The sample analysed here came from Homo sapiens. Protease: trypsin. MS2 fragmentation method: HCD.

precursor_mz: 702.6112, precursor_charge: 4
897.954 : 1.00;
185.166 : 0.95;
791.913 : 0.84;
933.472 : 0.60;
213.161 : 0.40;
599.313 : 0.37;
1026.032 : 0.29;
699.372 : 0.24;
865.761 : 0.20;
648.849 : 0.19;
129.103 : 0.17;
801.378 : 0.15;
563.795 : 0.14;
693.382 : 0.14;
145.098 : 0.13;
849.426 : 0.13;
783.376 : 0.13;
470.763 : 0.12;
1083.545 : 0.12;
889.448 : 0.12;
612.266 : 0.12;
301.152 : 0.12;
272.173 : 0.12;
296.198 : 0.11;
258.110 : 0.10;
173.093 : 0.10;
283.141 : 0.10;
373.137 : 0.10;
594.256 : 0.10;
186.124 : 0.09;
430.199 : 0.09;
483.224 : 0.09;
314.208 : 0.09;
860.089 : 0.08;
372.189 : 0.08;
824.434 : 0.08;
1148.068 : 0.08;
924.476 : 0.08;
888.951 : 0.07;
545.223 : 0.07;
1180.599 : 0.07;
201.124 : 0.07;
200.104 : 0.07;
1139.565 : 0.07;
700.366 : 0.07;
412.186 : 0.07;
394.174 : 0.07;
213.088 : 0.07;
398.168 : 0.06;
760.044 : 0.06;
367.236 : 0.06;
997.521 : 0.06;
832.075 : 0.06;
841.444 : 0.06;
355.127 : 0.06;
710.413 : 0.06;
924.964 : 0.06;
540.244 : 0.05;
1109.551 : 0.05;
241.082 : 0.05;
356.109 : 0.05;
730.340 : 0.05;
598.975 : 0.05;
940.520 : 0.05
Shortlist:
1. IVTAQEN[Deamidated]GKAPDGQTVAGEVMGPQRPR [0.99]
Elemental formula: C117H195N37O41S | Monoisotopic mass: 2806.4032 Da | Error: +4.4 ppm | Explained intensity: 83% | Cleavages seen: 18 of 26 | Source protein: WD repeat-containing protein 44 (WDR44, Q5JSH3) | Residues: 315-341
Assignments: {"internal TA-CO": 145.098, "internal TA": 173.093, "a2": 185.166, "internal GK": 186.124, "internal AQ": 200.104, "internal VT": 201.124, "internal PD": 213.088, "b2": 213.161, "internal QE": 258.110, "y2": 272.173, "internal GPQ": 283.141, "b3-H2O": 296.198, "internal TAQ": 301.152, "b3": 314.208, "internal QEN[Deamidated]-H2O": 355.127, "b4-H2O": 367.236, "internal N[Deamidated]GKA": 372.189, "internal QEN[Deamidated]": 373.137, "internal PDGQ": 398.168, "y8²⁺": 470.763, "y10²⁺": 563.795, "y17³⁺": 598.975, "y11²⁺": 599.313, "y12²⁺": 648.849, "y6-NH3": 693.382, "y13²⁺": 699.372, "y6": 710.413, "y15²⁺": 791.913, "y24³⁺": 832.075, "y7": 841.444, "y16²⁺": 849.426, "y25³⁺": 865.761, "y17-H2O²⁺": 888.951, "y17-NH3²⁺": 889.448, "y17²⁺": 897.954, "b9-H2O": 924.476, "y18-NH3²⁺": 924.964, "y18²⁺": 933.472, "y8": 940.520, "y19²⁺": 997.521, "y20²⁺": 1026.032, "y21²⁺": 1083.545, "y10-NH3": 1109.551, "y22²⁺": 1148.068, "y11-NH3": 1180.599}